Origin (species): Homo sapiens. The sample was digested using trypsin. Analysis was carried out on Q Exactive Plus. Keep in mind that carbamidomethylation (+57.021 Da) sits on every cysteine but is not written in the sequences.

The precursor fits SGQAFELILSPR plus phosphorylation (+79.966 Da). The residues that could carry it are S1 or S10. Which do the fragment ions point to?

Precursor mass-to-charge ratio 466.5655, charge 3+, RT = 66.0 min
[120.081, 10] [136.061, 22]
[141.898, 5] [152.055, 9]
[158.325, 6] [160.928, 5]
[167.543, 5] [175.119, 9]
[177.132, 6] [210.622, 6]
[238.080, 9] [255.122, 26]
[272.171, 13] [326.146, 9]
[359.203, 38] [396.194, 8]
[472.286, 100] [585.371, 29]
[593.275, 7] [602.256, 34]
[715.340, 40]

Agreement with y3 at 359.203, y4 at 472.286 and y5 at 585.371 is found for S1 but not for S10. Localized to S1: S(+79.97)GQAFELILSPR.

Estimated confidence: 99%
Annotation:
m/z 472.286: y4
m/z 715.340: b7-98
m/z 359.203: y3
m/z 602.256: b6-98
m/z 585.371: y5
m/z 272.171: y2
m/z 120.081: immonium F
m/z 326.146: b4-98
m/z 175.119: y1